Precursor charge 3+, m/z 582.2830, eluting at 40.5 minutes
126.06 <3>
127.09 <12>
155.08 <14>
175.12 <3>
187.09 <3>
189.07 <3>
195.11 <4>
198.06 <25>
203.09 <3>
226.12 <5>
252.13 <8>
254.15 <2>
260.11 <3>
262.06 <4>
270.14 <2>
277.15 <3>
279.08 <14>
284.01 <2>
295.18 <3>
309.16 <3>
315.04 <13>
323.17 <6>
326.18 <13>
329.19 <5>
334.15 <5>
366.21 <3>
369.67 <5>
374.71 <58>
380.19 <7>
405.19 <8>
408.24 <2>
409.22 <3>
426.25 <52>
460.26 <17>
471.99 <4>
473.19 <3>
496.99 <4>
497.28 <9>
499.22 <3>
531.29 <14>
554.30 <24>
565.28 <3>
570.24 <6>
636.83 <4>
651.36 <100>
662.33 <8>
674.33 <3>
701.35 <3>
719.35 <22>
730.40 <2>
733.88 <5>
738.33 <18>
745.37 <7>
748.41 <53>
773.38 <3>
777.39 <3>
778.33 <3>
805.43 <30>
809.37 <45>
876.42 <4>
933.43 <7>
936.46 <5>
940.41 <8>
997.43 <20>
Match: M(ox)MPPPPAAMGPPGAPPGR
Probability: 75%
Competing matches: MM(ox)PPPPAAMGPPGAPPGR (20%)
Same sequence; the site is what is uncertain.
Source protein: Segment polarity protein dishevelled homolog DVL-3 (DVL3, Q92997); Species: Homo sapiens; Measured neutral mass: 1743.827 Da
Labelled peaks for the first candidate: internal GP-CO (127.09); internal GP (155.08); y1 (175.12); internal MG (189.07); internal PP (195.11); internal AM (203.09); internal PGA (226.12); internal GPP (252.13); internal AMG (260.11); b2 (279.08); internal GPPG (309.16); internal PPGA (323.17); y7++ (326.18); y3 (329.19); y8++ (374.71); y4-H2O (408.24); y4-NH3 (409.22); y4 (426.25); internal PPPPA (460.26); b4 (473.19); y5 (497.28); internal PPPPAA (531.29); y6 (554.30); internal PPPAAM (565.28); b5 (570.24); y14++ (636.83); y7 (651.36); b7-CH4SO (674.33); y16++ (733.88); b7 (738.33); b8-CH4SO (745.37); y8 (748.41); y9 (805.43); b8 (809.37); b10-CH4SO (933.43); b9 (940.41); b10 (997.43)

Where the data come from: The specimen is from Homo sapiens. Peptides were fragmented with HCD.